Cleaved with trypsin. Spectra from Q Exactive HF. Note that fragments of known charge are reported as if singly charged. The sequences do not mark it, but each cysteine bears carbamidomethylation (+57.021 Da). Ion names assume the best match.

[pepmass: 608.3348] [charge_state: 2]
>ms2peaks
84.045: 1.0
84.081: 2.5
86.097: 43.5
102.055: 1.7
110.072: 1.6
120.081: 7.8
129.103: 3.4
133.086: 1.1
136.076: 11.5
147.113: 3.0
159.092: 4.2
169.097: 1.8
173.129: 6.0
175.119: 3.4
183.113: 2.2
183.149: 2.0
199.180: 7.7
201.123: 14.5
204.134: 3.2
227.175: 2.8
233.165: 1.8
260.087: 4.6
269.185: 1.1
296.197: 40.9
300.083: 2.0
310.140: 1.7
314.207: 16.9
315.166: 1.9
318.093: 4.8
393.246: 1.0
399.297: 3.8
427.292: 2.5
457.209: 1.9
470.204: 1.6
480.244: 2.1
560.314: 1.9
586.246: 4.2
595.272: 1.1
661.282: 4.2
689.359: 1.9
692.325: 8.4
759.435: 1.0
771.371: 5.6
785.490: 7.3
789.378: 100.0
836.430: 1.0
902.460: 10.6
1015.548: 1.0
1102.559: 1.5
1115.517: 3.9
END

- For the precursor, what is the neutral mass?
  By the relation M = (m/z − 1.00728) × 2, M is 1214.655 Da.

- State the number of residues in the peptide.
  It has 11 residues.

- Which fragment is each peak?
  imm E-H2O 84.045 | imm K-NH3 84.081 | imm L/I 86.097 | imm E 102.055 | imm F 120.081 | y1-H2O 129.103 | y1 147.113 | a2 173.129 | b2-H2O 183.113 | IL-CO internal 199.180 | b2 201.123 | y2 204.134 | IL internal 227.175 | b3-H2O 296.197 | PPD internal 310.140 | b3 314.207 | y3-H2O 315.166 | a4 399.297 | b4 427.292 | PPDF internal 457.209 | y4 480.244 | y5 595.272 | y6 692.325 | y7-H2O 771.371 | y7 789.378 | y8 902.460 | y9 1015.548

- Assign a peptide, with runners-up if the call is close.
  1. LSILPPDFEGK, probability 99%

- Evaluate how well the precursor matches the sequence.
  +0.3 ppm, based on a calculated m/z of 608.3346.